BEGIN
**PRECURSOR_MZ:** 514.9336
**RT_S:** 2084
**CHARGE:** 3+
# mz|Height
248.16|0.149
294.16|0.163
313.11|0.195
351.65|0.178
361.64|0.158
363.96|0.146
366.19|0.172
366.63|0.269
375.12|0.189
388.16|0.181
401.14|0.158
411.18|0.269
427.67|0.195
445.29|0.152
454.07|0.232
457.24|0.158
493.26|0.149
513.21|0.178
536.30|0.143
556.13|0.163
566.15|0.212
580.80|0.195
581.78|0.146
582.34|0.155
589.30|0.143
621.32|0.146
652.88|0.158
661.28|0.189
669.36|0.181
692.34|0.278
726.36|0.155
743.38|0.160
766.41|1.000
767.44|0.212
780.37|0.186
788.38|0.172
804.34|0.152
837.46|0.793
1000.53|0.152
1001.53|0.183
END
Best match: GEGVSLYAPSHGLQK (prob. 90%)
PTMs: none; Formula: C68H107N19O22; Mass error: -3.1 ppm; Matched intensity: 31%; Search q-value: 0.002; Residues whose order the peaks leave open: E2-L6, H11-K15
Fragment assignments: 582.34 y5; 669.36 y6; 743.38 y14++; 766.41 y7; 837.46 y8; 1000.53 y9; 1001.53 y9 iso1

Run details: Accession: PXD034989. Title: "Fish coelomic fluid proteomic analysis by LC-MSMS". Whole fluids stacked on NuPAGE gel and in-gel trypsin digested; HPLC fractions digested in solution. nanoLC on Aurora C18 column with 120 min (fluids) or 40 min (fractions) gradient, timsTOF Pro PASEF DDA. The peptides result from digestion with trypsin. Measured on timsTOF Pro.